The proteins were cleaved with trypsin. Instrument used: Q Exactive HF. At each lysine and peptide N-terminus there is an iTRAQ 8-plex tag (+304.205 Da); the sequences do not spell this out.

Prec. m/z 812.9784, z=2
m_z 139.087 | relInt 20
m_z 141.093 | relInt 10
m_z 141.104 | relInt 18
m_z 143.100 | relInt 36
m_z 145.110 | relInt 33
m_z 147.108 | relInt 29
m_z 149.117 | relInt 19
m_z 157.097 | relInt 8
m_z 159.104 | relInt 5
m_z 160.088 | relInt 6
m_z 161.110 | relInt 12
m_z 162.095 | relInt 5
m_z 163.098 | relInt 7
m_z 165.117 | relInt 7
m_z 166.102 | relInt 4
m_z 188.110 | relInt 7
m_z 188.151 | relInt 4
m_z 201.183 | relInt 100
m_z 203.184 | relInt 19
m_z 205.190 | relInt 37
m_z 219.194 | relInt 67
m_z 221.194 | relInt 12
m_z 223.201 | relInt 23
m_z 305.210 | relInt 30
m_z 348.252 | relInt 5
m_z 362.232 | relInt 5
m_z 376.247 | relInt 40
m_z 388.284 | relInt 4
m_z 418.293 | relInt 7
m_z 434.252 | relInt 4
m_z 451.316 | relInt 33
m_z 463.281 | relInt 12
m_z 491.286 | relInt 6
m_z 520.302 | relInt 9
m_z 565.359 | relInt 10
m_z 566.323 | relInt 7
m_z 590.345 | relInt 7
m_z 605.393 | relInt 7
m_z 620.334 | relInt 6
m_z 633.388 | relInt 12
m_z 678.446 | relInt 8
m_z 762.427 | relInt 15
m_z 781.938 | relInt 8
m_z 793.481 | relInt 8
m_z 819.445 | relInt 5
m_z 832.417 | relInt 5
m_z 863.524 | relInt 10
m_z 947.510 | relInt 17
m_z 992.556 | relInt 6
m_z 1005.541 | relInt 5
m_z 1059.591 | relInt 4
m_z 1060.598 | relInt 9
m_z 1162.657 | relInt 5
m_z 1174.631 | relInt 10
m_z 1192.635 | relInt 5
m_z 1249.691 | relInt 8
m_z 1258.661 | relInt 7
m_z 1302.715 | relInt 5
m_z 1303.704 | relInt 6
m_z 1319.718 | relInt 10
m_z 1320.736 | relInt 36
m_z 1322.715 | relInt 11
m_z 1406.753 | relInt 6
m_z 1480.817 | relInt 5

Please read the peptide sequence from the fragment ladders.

Precursor neutral mass is 1623.942 Da (m/z 812.9784, charge state 2+).

y ions read from the C-terminal end; the starting point is water plus a proton (19.018):
y1 451.316: +432.298 = K(+304.21)
y2 565.359: +114.043 = N
y3 678.446: +113.087 = L/I
y5 863.524: +185.078 = a gap, perhaps A + N, or G + Q
y6 992.556: +129.032 = E
y8 1162.657: +170.101 = a gap, perhaps A + V, or G + L/I
y9 1249.691: +87.034 = S
From the last y ion to the intact peptide (MH+): 375.26 = A with the terminal +304.21

For the b series, read from the N-terminus and start from a proton (1.007):
b1 376.247: +375.240 = A with the terminal +304.21
b2 463.281: +87.034 = S
b3 520.302: +57.021 = G
b4 633.388: +113.086 = L/I
b5 762.427: +129.039 = E
b6 819.445: +57.018 = G
b7 947.510: +128.065 = Q
b8 1060.598: +113.088 = L/I
b9 1174.631: +114.033 = N
Whole peptide (MH+, less water) minus the last b ion: 432.31 = K(+304.21)

matched_peptide = ASGLEGQLNK; calculated_mass = 1623.941 Da. The ladders do not distinguish L from I.

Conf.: 99%
Fragment matches:
305.210	whole tag
348.252	a1
376.247	b1
451.316	y1
463.281	b2
520.302	b3
565.359	y2
605.393	a4
633.388	b4
678.446	y3
762.427	b5
819.445	b6
863.524	y5
947.510	b7
992.556	y6
1060.598	b8
1162.657	y8
1174.631	b9
1249.691	y9